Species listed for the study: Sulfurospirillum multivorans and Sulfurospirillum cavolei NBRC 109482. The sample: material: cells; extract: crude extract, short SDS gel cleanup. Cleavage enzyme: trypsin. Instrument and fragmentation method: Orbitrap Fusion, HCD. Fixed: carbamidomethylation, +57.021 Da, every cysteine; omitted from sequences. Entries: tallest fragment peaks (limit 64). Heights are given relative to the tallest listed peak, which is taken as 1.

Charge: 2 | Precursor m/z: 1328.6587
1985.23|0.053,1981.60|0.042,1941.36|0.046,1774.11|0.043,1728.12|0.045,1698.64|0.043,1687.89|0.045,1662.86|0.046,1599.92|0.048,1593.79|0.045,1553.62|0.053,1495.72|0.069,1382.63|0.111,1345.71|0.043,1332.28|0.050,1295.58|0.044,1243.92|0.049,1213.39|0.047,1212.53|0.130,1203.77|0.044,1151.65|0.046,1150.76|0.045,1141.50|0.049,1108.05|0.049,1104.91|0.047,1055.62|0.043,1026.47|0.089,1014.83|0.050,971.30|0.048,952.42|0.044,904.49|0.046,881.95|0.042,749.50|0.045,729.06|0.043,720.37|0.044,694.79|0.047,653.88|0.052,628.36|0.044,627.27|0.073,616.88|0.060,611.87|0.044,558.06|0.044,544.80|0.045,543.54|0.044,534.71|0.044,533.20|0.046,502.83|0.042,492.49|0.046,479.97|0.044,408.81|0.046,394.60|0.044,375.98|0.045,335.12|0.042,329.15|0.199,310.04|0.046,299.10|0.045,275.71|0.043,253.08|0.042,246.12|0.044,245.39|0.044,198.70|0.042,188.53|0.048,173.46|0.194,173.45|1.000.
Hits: {"AEQIPFFSQIIAVADAFDAMTTNR": "90%"}
Chemical formula: C119H182N30O37S; Monoisotopic mass: 2655.3003 Da; Cleavages seen: 8 of 23; Source protein: HD/GGDEF domain regulatory protein (SMUL_2142, A0AA86E075); Location: 343-366; Precursor neutral mass: 2655.303 Da
Peak identities:
- 1026.47: y9
- 1141.50: y10
- 1212.53: y11
- 1382.63: y13
- 1495.72: y14
- 1108.05: y20(2+)
- 329.15: b3
- 1345.71: b12